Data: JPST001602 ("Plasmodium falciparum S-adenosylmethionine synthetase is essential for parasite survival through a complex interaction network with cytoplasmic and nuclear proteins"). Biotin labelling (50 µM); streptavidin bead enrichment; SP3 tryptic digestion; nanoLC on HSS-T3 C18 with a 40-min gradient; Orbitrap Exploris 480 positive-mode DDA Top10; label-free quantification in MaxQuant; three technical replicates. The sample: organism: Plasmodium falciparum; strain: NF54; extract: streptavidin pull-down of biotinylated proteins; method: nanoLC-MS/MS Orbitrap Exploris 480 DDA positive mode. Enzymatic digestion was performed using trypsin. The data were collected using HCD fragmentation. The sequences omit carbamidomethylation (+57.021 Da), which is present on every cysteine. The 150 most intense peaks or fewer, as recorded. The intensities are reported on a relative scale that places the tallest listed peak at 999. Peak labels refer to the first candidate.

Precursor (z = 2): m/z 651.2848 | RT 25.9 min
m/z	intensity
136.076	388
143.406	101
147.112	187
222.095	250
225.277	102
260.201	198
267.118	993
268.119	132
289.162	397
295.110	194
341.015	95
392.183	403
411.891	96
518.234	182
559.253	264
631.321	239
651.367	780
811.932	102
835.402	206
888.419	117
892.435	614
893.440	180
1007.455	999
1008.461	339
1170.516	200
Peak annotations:
m/z 289.162: y2 +NR
m/z 518.234: y4 +ND
m/z 631.321: y5 +L
m/z 835.402: y7 +GF
m/z 892.435: y8 +G
m/z 1007.455: y9 +D
m/z 1170.516: y10 +Y
m/z 295.110: b2 +MY
m/z 267.118: a2
m/z 136.076: Imm-Y
m/z 268.119: a2 isotope
m/z 893.440: y8 isotope
m/z 1008.461: y9 isotope
Best candidate: MYDGGFLNDNR, probability 99%
Molecular formula: C55H80N16O19S
Backbone bonds with an ion: 7 of 10
Observed mass: 1300.555 Da
Order taken from the database: G5-F6, N8-D9, N10-R11